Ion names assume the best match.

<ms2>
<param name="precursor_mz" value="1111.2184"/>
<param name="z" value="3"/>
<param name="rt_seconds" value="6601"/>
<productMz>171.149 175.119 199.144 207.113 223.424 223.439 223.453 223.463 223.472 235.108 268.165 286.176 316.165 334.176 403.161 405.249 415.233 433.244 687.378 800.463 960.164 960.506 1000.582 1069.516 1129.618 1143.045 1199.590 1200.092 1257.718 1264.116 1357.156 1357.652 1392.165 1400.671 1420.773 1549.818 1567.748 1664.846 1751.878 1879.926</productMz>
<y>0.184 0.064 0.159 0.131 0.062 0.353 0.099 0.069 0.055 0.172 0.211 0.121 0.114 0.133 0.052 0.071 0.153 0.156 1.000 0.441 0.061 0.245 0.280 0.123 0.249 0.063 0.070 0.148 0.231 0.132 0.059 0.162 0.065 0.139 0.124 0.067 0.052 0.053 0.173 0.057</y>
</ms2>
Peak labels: 175.119 y1 | 687.378 y7 | 800.463 y8 | 1000.582 y10 | 1129.618 y11 | 1257.718 y12 | 1420.773 y13 | 1549.818 y14 | 1664.846 y15 | 1751.878 y16 | 1879.926 y17 | 1069.516 y19 2+ | 1143.045 y20 2+ | 1199.590 y21 2+ | 1264.116 y22 2+ | 1357.156 y23 2+ | 1400.671 y24 2+ | 199.144 b2 | 286.176 b3 | 433.244 b4 | 316.165 y3-NH3 | 1392.165 y24-NH3 2+ | 268.165 b3-H2O | 415.233 b4-H2O | 171.149 a2 | 405.249 a4 | 207.113 internal SF-CO | 235.108 internal SF | 334.176 internal VSF | 403.161 internal SWE | 1200.092 y21 2+ M+1 | 1357.652 y23 2+ M+1
Sequence: VVSFVSWELFEEQSDEYKESILPASVSAR - confident, 99%
PTMs: none
Error: +1.1 ppm
Matched intensity: 84%
Bonds covered: 20 of 28
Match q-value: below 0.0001
Organism: Cajanus cajan

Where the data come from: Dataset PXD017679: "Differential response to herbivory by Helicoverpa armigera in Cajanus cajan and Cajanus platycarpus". The sample was obtained from Cajanus cajan. Recorded for this sample: material: leaf. Proteolysis was carried out with trypsin. The instrument in this experiment was Q Exactive HF.